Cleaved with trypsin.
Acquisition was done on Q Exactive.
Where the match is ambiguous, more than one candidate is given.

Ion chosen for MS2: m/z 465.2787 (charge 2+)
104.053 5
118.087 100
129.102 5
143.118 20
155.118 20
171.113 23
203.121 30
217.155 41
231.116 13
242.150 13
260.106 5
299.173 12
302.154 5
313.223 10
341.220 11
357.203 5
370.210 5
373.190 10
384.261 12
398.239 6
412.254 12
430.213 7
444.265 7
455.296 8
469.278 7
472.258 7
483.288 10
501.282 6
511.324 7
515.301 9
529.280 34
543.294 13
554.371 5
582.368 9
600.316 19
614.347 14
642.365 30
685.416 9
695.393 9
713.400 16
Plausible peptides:
1. VMAGLGIAVV 99%
Mods: none | Chemical formula: C42H76N10O11S | Precursor mass error: +1.4 ppm | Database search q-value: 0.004 | Observed mass: 928.543 Da | Order taken from the database: V1-M2, G4-L5
What each peak is:
M immonium	104.053
y1	118.087
int(GL-CO)	143.118
int(GL)	171.113
a2	203.121
y2	217.155
b2	231.116
int(AGL)	242.150
int(MAG)	260.106
int(AGLG)	299.173
b3	302.154
int(GLGI)	341.220
int(MAGL)	373.190
a5	444.265
b5	472.258
a6	501.282
b6	529.280
b7	642.365
b8-H2O	695.393
b8	713.400